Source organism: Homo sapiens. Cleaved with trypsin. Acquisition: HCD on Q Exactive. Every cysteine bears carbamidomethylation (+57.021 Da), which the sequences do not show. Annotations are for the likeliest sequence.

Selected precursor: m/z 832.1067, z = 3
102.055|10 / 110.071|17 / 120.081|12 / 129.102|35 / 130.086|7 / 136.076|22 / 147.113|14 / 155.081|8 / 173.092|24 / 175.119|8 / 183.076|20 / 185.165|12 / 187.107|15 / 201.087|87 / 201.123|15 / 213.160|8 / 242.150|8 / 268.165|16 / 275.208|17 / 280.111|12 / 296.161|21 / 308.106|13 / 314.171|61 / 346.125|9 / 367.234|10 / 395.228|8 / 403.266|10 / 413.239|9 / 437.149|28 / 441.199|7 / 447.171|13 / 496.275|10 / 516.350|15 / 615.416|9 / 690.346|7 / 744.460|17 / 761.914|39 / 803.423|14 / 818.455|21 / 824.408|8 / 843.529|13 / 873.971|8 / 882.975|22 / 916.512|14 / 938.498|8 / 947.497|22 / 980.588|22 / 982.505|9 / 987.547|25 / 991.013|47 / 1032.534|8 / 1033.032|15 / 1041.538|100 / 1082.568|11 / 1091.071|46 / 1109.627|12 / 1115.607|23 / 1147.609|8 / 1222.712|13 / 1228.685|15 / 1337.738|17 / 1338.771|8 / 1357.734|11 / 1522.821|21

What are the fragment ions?
147.11 → y1 +K
275.21 → y2 +K
403.27 → y3 +Q
516.35 → y4 +L
615.42 → y5 +V
744.46 → y6 +E
843.53 → y7 +V
980.59 → y8 +H
1109.63 → y9 +E
1222.71 → y10 +L
1337.74 → y11 +D
1522.82 → y13 +GQ
761.91 → y13^2
818.46 → y14^2 +L
882.98 → y15^2 +E
947.50 → y16^2 +E
991.01 → y17^2 +S
1041.54 → y18^2 +T
1091.07 → y19^2 +V
1147.61 → y20^2 +I
201.09 → b2 +EA
314.17 → b3 +I
413.24 → b4 +V
129.10 → y1-H2O
130.09 → y1-NH3
873.97 → y15-H2O^2
938.50 → y16-H2O^2
982.51 → y17-NH3^2
1032.53 → y18-H2O^2
1033.03 → y18-NH3^2
1082.57 → y19-NH3^2
183.08 → b2-H2O
296.16 → b3-H2O
395.23 → b4-H2O
496.28 → b5-H2O
102.06 → a1
173.09 → a2
185.17 → int IV-CO
201.12 → int VT
213.16 → int IV
242.15 → int LQ
346.13 → int SEE
447.17 → int TSEE
110.07 → imm H

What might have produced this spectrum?
EAIVTSEELGQDLEHVEVLQKK
Probability correct: 0.99

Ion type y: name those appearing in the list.
y1, y2, y3, y4, y5, y6, y7, y8, y9, y10, y11, y13, y14, y15, y16, y17, y18, y19 and y20.

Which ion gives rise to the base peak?
You are looking at y18^2 at m/z 1041.538, which corresponds to the last 18 residues (TSEELGQDLEHVEVLQKK), charge 2+.

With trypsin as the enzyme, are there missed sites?
The enzyme failed to cut after K21, giving a count of 1.

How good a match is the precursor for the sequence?
The expected m/z is 832.1060, making the error +0.8 ppm.